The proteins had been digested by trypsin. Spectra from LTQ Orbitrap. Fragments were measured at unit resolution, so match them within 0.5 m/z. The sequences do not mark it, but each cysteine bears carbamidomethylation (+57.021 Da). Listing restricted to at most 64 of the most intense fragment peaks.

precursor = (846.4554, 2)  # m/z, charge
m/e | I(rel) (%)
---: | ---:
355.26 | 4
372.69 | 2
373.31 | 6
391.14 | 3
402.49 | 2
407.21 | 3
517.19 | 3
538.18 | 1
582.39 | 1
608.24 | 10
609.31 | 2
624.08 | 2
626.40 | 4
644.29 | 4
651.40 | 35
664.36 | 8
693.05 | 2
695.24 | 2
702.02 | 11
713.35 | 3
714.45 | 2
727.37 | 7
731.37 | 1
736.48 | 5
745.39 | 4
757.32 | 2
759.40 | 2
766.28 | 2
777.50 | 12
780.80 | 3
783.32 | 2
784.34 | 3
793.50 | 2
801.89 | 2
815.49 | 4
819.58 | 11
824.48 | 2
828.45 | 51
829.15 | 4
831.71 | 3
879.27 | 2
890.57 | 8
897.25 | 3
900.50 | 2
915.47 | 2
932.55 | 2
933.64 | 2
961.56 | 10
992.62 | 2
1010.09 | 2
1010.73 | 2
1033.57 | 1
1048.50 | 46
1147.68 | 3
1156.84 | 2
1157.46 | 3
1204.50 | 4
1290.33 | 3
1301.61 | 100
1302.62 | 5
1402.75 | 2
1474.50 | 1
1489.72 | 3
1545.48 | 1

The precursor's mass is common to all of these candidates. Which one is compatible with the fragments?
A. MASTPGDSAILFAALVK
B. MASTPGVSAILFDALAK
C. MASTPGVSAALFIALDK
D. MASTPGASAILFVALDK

B
Totals of matched b and y ions: 12 for A, 24 for B, 18 for C and 11 for D.

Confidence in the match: 99%
Ion assignments: y6 at 664.36, y7 at 777.50, y8 at 890.57, y9 at 961.56, y10 at 1048.50, y11 at 1147.68, y12 at 1204.50, y13 at 1301.61, y13²⁺ at 651.40, y14 at 1402.75, y14²⁺ at 702.02, y15 at 1489.72, y15²⁺ at 745.39, y16²⁺ at 780.80, b4 at 391.14, b7 at 644.29, b8 at 731.37, b10 at 915.47, y7-H2O at 759.40, b7-H2O at 626.40, b8-H2O at 713.35, b9-H2O at 784.34, b12-H2O at 1157.46, y13 M+1 at 1302.62